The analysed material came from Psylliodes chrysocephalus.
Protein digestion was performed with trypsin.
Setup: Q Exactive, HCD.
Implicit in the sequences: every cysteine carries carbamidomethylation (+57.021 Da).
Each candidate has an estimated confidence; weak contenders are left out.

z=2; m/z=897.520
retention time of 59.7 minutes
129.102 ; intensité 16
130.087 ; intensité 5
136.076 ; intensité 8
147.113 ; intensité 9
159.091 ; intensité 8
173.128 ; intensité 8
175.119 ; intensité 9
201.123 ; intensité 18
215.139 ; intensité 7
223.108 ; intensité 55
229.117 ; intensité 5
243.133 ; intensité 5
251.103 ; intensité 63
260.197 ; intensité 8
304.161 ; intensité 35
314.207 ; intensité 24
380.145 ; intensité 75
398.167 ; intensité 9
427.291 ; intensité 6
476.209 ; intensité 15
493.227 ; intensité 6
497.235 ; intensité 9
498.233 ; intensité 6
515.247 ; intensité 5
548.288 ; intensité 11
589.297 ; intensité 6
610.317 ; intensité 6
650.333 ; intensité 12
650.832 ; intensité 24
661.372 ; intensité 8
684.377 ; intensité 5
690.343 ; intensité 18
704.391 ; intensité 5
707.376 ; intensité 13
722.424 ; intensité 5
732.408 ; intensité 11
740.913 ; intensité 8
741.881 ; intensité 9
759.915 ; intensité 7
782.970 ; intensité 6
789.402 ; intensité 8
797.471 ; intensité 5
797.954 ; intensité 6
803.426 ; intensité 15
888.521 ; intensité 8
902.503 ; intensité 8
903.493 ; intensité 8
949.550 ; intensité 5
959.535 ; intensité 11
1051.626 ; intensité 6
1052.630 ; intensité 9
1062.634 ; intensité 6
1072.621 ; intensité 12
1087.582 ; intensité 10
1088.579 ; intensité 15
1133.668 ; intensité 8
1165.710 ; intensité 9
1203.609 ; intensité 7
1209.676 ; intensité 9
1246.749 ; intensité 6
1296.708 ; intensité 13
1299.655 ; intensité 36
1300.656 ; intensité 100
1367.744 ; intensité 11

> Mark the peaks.
314.21 [b3], 201.12 [b2], 129.10 [y1-H2O], 1296.71 [y11], 1072.62 [y9], 548.29 [y4], 1367.74 [y12], 959.54 [y8], 732.41 [y6], 147.11 [y1], 1209.68 [y10], 260.20 [y2], 173.13 [a2], 888.52 [parent-H2O++], 1133.67 [b11], 661.37 [y5], 740.91 [y13++], 427.29 [b4], 1246.75 [b12], 1062.63 [b10], 797.47 [y14++], 949.55 [b9], 684.38 [y12++], 722.42 [b7], 130.09 [y1-NH3]

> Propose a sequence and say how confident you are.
{"SLLLASHLNIALCQLK": "firm, 99%"}

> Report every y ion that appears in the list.
y1, y2, y4, y5, y6, y8, y9, y10, y11, y12, y13 and y14.

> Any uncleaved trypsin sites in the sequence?
Count: 0.

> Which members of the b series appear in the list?
b2, b3, b4, b7, b9, b10, b11 and b12.

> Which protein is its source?
peptidylprolyl isomerase (PSYICH_LOCUS13431, A0A9P0D420), residues 439 to 454.